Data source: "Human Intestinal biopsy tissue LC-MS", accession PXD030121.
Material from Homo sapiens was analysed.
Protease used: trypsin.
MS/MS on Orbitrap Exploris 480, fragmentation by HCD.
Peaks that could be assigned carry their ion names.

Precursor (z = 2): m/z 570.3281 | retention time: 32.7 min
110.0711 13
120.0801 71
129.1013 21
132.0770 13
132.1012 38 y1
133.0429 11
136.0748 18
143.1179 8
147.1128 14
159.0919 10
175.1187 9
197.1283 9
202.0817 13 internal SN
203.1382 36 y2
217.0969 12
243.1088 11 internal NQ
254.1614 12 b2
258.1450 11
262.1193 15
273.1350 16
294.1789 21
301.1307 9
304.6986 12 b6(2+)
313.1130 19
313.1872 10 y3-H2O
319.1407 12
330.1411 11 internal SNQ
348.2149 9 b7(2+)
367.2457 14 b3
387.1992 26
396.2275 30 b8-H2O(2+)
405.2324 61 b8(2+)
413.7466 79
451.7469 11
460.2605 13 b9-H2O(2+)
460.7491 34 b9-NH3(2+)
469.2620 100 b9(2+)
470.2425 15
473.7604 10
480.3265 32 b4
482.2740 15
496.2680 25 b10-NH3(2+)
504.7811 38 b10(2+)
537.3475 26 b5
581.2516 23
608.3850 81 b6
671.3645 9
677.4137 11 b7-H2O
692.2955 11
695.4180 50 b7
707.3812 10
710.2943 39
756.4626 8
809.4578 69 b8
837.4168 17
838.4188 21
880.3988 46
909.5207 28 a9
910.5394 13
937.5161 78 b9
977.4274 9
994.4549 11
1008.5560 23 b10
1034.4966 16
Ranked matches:
1. RPLLGASNQAL (prob. 0.99)
Modifications: none | Formula: C49H86N16O15 | Precursor error: -3.7 ppm | Source protein: Eosinophil peroxidase (EPX, P11678) | Location: 157-167 | Observed mass: 1138.642 Da | Cleavage: one end was not made by the enzyme